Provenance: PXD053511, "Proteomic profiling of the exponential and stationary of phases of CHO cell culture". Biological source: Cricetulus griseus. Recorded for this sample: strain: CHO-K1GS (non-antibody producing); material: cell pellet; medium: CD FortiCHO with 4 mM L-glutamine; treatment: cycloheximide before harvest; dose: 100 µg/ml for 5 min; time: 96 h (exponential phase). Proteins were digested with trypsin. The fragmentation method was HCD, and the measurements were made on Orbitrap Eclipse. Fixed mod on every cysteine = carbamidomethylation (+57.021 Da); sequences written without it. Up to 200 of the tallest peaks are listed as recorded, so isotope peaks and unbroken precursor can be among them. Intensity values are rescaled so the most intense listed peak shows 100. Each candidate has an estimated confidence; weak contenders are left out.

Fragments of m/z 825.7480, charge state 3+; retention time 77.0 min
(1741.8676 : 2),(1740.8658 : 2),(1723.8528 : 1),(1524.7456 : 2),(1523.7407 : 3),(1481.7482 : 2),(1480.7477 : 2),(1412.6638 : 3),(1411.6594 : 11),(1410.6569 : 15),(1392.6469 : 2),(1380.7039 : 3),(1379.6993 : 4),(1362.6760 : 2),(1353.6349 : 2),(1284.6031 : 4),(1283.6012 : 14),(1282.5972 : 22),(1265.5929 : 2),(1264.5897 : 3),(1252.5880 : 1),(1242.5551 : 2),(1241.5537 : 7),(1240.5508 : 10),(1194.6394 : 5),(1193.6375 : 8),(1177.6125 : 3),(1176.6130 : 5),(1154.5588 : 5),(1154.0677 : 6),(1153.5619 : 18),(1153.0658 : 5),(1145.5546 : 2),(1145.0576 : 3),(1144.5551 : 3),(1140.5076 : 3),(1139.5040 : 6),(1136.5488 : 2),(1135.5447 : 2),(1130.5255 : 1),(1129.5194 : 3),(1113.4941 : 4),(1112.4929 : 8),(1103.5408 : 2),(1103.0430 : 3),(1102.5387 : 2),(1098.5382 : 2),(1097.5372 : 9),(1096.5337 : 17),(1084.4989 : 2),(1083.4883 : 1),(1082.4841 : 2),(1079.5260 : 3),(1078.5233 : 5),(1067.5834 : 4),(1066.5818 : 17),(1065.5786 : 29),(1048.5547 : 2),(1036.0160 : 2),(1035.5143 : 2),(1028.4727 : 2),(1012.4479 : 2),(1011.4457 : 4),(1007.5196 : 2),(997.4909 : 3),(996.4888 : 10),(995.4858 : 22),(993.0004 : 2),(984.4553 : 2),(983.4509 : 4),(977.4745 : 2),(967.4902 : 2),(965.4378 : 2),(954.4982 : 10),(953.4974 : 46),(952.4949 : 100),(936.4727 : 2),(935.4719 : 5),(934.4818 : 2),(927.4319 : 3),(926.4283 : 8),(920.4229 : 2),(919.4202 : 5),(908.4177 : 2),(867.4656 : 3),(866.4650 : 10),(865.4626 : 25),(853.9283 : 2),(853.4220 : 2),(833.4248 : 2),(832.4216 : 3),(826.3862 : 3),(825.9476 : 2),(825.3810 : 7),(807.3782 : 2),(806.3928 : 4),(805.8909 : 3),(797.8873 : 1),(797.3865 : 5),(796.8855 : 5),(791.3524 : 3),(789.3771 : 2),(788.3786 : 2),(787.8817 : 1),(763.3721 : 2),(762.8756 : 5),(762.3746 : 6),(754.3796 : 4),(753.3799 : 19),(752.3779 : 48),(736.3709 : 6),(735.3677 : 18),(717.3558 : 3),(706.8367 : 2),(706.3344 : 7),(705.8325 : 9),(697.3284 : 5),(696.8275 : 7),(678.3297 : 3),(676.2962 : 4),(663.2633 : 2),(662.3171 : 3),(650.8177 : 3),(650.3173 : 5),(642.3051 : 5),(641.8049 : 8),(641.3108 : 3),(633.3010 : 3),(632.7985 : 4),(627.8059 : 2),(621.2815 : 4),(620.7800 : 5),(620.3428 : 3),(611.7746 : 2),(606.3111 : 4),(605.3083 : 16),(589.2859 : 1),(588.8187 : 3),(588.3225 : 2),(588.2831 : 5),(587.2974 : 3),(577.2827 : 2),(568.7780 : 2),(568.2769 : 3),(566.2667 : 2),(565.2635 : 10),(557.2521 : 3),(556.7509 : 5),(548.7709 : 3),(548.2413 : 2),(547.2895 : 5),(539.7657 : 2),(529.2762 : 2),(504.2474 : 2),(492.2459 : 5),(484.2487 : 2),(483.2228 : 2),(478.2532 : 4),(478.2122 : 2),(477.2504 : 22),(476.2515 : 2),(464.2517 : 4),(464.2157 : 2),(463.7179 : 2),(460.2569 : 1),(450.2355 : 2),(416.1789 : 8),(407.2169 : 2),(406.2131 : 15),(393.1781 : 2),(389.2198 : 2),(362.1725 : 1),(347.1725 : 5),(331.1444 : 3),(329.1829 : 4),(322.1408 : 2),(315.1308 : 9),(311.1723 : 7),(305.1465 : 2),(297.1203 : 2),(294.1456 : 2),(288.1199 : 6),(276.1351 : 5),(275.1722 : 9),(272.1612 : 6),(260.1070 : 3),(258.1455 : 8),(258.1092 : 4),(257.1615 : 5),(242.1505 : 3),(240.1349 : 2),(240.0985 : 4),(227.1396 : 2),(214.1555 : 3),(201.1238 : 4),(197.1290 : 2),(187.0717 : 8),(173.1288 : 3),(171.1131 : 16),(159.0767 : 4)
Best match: AVTGYKDPYTGEQISLFQAMQK
Confidence in the match: very strong
PTMs: none | Formula: C111H171N27O35S | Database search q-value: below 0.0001 | Order not shown by the fragments: A1-V2, Q21-K22
Fragment ions:
952.4949,y8+
752.3779,y6+
953.4974,y8+ M+1
1065.5786,y9+
865.4626,y7+
1282.5972,b12+
477.2504,y4+
995.4858,b9+
753.3799,y6+ M+1
735.3677,b7+
1153.5619,b11+
1066.5818,y9+ M+1
1096.5337,b10+
171.1131,b2+
605.3083,y5+
406.2131,y3+
1410.6569,b13+
1283.6012,b12+ M+1
1411.6594,b13+ M+1
996.4888,b9+ M+1
954.4982,y8+ M+2
866.4650,y7+ M+1
705.8325,b13++
1097.5372,b10+ M+1
275.1722,y2+
315.1308,internal-GEQ
1193.6375,y10+
258.1455,y2-NH3+
416.1789,internal-TGEQ
641.8049,b12++
187.0717,internal-GE
706.3344,b13++ M+1
311.1723,b4-H2O+
696.8275,b13-H2O++
272.1612,b3+
736.3709,b7+ M+1
762.3746,b14++
288.1199,internal-TGE
1176.6130,y10-NH3+
1154.5588,b11+ M+1
1153.0658,y20++
697.3284,b13-H2O++ M+1
1194.6394,y10+ M+1
492.2459,b5+
588.2831,y5-NH3+
642.3051,b12++ M+1
257.1615,y2-H2O+
796.8855,b15-H2O++
276.1351,internal-FQ
1078.5233,b10-H2O+
797.3865,b15-H2O++ M+1
935.4719,y8-NH3+
762.8756,b14++ M+1
347.1725,internal-FQA
464.2517,a5+
1379.6993,y12+
632.7985,b12-H2O++
806.3928,b15++ M+1
159.0767,internal-TG
676.2962,internal-PYTGEQ
258.1092,internal-EQ
1067.5834,y9+ M+2
606.3111,y5+ M+1
201.1238,internal-VT
1284.6031,b12+ M+2
240.0985,internal-EQ-H2O
478.2532,y4+ M+1
754.3796,y6+ M+2
329.1829,b4+
214.1555,internal-QI-CO
832.4216,b8+
568.2769,b11-H2O++
173.1288,internal-VT-CO
1177.6125,y10-NH3+ M+1
1380.7039,y12+ M+1
633.3010,b12-H2O++ M+1
1264.5897,b12-H2O+
620.3428,b6+
805.8909,b15++
717.3558,b7-H2O+
588.8187,y10-H2O++ M+1
1412.6638,b13+ M+2
331.1444,internal-QAM
1145.0576,y20-NH3++ M+1
1103.0430,y19++ M+1
1079.5260,b10-H2O+ M+1
997.4909,b9+ M+2
260.1070,internal-MQ
548.7709,b10++
867.4656,y7+ M+2
242.1505,internal-QI
1523.7407,b14+
1144.5551,y20-NH3++
1098.5382,b10+ M+2
936.4727,y8-NH3+ M+1
1036.0160,b19++ M+1
934.4818,y8-H2O+
588.3225,y10-H2O++
1480.7477,y13+
464.2157,internal-GYKD
1035.5143,b19++
1524.7456,b14+ M+1
1740.8658,y15+
853.4220,b16-H2O++
407.2169,y3+ M+1
568.7780,b11-H2O++ M+1
577.2827,b11++
1741.8676,y15+ M+1
763.3721,b14++ M+2
476.2515,internal-SLFQ
322.1408,internal-TGY
967.4902,a9+
853.9283,b16-H2O++ M+1
977.4745,b9-H2O+
1102.5387,y19++
1048.5547,y9-NH3+
833.4248,b8+ M+1
706.8367,b13++ M+2
1265.5929,b12-H2O+ M+1
450.2355,internal-TGYK
1362.6760,y12-NH3+
539.7657,b10-H2O++
1145.5546,y20-NH3++ M+2
1392.6469,b13-H2O+
478.2122,internal-FQAM
1136.5488,b11-H2O+ M+1
389.2198,internal-LFQ
1135.5447,b11-H2O+
504.2474,internal-YKDP
297.1203,internal-GEQ-H2O
1481.7482,y13+ M+1
1103.5408,y19++ M+2
589.2859,y5-NH3+ M+1
362.1725,internal-PYT
797.8873,b15-H2O++ M+2
1723.8528,b16+
460.2569,internal-LFQA